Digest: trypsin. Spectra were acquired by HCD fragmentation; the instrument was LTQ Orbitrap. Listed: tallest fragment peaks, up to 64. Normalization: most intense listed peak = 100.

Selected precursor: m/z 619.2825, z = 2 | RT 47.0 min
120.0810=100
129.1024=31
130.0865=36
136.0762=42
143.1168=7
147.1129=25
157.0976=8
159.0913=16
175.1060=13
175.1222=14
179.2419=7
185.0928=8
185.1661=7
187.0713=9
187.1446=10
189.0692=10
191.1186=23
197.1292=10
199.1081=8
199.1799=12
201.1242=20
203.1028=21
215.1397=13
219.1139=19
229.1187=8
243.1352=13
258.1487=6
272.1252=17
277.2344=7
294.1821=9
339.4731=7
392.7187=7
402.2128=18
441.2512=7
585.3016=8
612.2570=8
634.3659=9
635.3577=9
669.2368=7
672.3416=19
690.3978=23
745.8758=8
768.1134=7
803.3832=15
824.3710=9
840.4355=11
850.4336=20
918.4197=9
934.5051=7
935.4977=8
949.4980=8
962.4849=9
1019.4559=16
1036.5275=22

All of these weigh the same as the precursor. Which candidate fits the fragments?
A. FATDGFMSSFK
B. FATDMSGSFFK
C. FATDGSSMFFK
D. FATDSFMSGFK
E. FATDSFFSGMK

The answer is B, FATDMSGSFFK.

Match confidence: very strong
Labelled peaks:
* 147.1129 = y1
* 294.1821 = y2
* 441.2512 = y3
* 585.3016 = y5
* 672.3416 = y6
* 803.3832 = y7
* 918.4197 = y8
* 1019.4559 = y9
* 219.1139 = b2
* 129.1024 = y1-H2O
* 130.0865 = y1-NH3
* 191.1186 = a2
* 120.0810 = Imm-F